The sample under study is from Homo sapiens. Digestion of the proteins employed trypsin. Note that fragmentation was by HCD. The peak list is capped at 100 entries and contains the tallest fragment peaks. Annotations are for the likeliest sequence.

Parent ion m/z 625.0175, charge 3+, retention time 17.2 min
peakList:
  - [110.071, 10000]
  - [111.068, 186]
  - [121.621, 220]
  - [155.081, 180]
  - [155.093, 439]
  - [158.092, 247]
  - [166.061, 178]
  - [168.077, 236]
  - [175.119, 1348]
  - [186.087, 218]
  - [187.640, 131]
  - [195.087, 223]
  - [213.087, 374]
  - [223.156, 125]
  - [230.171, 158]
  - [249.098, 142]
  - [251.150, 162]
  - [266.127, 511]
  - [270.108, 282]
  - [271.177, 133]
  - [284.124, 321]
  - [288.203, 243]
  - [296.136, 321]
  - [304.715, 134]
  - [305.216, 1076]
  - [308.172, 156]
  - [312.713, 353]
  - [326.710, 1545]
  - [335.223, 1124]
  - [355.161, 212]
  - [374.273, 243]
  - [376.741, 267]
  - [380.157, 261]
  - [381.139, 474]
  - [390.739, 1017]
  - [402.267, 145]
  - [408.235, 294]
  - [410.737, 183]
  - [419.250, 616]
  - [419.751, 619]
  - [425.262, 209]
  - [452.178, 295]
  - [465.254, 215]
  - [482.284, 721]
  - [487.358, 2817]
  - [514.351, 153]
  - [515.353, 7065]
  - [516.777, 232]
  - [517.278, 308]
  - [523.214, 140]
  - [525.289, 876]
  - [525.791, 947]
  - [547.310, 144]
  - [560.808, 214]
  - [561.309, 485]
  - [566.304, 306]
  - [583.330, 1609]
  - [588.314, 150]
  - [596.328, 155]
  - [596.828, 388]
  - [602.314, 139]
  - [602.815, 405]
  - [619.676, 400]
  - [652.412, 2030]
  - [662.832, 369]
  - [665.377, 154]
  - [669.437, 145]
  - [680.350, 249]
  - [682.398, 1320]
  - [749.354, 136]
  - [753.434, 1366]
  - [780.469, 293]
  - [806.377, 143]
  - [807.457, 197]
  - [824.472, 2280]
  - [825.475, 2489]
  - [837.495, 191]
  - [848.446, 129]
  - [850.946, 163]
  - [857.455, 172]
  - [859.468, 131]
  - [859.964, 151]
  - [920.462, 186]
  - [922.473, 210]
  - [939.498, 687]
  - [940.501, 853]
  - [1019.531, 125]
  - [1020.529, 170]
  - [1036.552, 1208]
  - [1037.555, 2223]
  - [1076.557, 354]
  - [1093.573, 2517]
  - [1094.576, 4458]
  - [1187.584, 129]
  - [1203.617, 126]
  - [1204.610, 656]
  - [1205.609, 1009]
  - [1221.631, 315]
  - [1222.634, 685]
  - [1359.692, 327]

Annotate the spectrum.
110.071 → imm. H
515.353 → b2
487.358 → a2
1093.573 → y11
824.472 → y8
652.412 → b3
583.330 → y5
326.710 → b3++
753.434 → y7
175.119 → y1
682.398 → y6
1036.552 → y10
305.216 → cleaved tag
390.739 → b4++
525.791 → b7++ 13C
525.289 → b7++
482.284 → y4
939.498 → y9
1204.610 → y12-NH3
419.751 → b5++ 13C
419.250 → b5++
266.127 → internal HQ
213.087 → internal PD
1076.557 → y11-NH3
284.124 → internal PDA
296.136 → internal TGH
1221.631 → y12
566.304 → y5-NH3
408.235 → y3-NH3
780.469 → b4
270.108 → internal GPD
158.092 → y1-NH3
374.273 → a1
288.203 → y2
516.777 → b7-NH3++
195.087 → internal GH
186.087 → internal QG
465.254 → y4-NH3
560.808 → b8++
355.161 → internal PDAA
922.473 → y9-NH3
425.262 → y3
837.495 → b5
410.737 → b5-NH3++
155.081 → internal GP
251.150 → internal IH
308.172 → internal GHI
596.328 → b9++
665.377 → y6-NH3
402.267 → b1
602.314 → y12-H2O++
271.177 → y2-NH3
1203.617 → y12-H2O
1019.531 → y10-NH3
223.156 → internal IH-CO

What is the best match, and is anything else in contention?
(tmtpro)-PIHQGPDAAVTGHIR
Match confidence: 99%

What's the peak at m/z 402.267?
m/z 402.267 corresponds to b1, i.e. the first residue (P), charge 1+.

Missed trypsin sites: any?
No.

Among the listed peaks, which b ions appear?
b1, b2, b3, b4, b5, b7, b8 and b9.